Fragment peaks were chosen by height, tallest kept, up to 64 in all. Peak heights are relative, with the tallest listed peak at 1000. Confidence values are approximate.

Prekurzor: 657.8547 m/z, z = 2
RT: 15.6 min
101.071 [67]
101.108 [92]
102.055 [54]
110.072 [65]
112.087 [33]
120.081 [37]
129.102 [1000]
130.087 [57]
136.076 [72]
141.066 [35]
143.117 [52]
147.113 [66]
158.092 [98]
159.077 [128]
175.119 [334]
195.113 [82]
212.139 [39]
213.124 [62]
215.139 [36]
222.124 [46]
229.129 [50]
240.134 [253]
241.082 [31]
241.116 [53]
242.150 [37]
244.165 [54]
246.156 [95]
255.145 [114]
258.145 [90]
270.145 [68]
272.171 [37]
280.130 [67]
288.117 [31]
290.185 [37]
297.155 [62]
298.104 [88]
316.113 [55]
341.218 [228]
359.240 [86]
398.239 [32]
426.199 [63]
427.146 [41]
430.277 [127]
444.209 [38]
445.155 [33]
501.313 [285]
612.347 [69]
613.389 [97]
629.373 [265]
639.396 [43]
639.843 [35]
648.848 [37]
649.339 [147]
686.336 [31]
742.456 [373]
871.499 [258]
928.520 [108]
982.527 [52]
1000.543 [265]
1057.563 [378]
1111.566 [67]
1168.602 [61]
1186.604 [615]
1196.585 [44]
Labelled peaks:
y10 1186.604
y9 1057.563
y7 742.456
y1 175.119
y5 501.313
y6 629.373
y8 871.499
b2-18 240.134
precursor-17^2+ 649.339
y4 430.277
y1-17 158.092
y2 246.156
a1 101.108
b2 258.145
int. EE[+57.0215]-18 298.104
y3 359.240
y6-17 612.347
Q immonium 101.071
b3-18 426.199
y10-18 1168.602
int. EE[+57.0215] 316.113
E immonium 102.055
b2-17 241.116
y2-17 229.129
int. EE[+57.0215]E-18 427.146
b3 444.209
int. LQ 242.150
precursor-18^2+ 648.848
int. EE[+57.0215]E 445.155
R-17 immonium 112.087
b5 686.336
int. EE[+57.0215]-28 288.117
Potential peptides:
  KEE[+57.0215]ELQAALAR (prob. 70%)
Observed mass: 1313.695 Da

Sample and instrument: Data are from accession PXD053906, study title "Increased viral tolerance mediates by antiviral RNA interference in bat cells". Species sampled: Pteropus alecto. Recorded for this sample: strain: PaKi (bat kidney cell line); material: cell lysate immunoprecipitate; treatment: Sindbis virus (SINV-GFP) infection; dose: MOI 0.5; time: 24 h post infection; extract: J2 anti-dsRNA antibody pull-down. The protein sample was treated with trypsin for digestion. Instrument: Q Exactive HF; fragmentation: HCD.